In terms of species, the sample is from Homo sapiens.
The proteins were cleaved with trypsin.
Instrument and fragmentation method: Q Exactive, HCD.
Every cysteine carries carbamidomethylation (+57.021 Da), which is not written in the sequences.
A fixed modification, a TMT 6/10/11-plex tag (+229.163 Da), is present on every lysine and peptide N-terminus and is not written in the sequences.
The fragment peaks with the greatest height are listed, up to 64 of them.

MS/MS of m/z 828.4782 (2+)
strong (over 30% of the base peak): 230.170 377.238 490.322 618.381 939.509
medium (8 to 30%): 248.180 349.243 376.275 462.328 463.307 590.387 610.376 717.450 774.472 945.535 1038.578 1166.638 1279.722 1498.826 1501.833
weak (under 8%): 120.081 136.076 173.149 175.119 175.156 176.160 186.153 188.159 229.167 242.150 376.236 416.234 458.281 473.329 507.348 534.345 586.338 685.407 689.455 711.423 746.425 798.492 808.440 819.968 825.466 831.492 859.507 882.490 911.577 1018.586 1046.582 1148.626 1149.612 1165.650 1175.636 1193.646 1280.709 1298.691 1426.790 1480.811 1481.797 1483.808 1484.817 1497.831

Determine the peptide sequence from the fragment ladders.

Precursor m/z 828.4782, charge 2+, neutral mass 1654.942 Da.

Starting from water plus a proton (19.018), the y series reads from the C-terminus:
y1 376.275: +357.257 = K(+229.16)
y2 463.307: +87.032 = S
y3 610.376: +147.069 = F
y4 711.423: +101.047 = T
y5 825.466: +114.043 = N
y6 882.490: +57.024 = G
y7 939.509: +57.019 = G
y8 1038.578: +99.069 = V
y9 1166.638: +128.060 = Q
y10 1279.722: +113.084 = L/I
Last y ion to whole peptide (MH+): 376.23 = F with the terminal +229.16

b ladder (N-terminus first), start = proton (1.007):
b1 377.238: +376.231 = F with the terminal +229.16
b2 490.322: +113.084 = L/I
b3 618.381: +128.059 = Q
b4 717.450: +99.069 = V
b5 774.472: +57.022 = G
b6 831.492: +57.020 = G
b7 945.535: +114.043 = N
b8 1046.582: +101.047 = T
b9 1193.646: +147.064 = F
The last b ion falls 444.29 short of MH+ minus water, which corresponds to a gap that could be K(+229.16) + S

FLQVGGNTFSK is the matched peptide, and its calculated mass is 1654.945 Da. The masses do not tell L from I, so that choice is not read from the ladders.

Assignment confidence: 99%
Peak assignments: 230.170 intact tag, 618.381 b3, 377.238 b1, 490.322 b2, 939.509 y7, 376.275 y1, 463.307 y2, 349.243 a1, 1038.578 y8, 717.450 b4, 590.387 a3, 610.376 y3, 1279.722 y10, 1166.638 y9, 462.328 a2, 774.472 b5, 945.535 b7, 711.423 y4, 882.490 y6, 689.455 a4, 1149.612 y9-17, 819.968 precursor-17^2, 120.081 immonium F, 1193.646 b9, 831.492 b6, 1148.626 y9-18, 1046.582 b8, 825.466 y5, 1165.650 a9, 808.440 y5-17, 1018.586 a8, 1175.636 b9-18, 242.150 int. LQ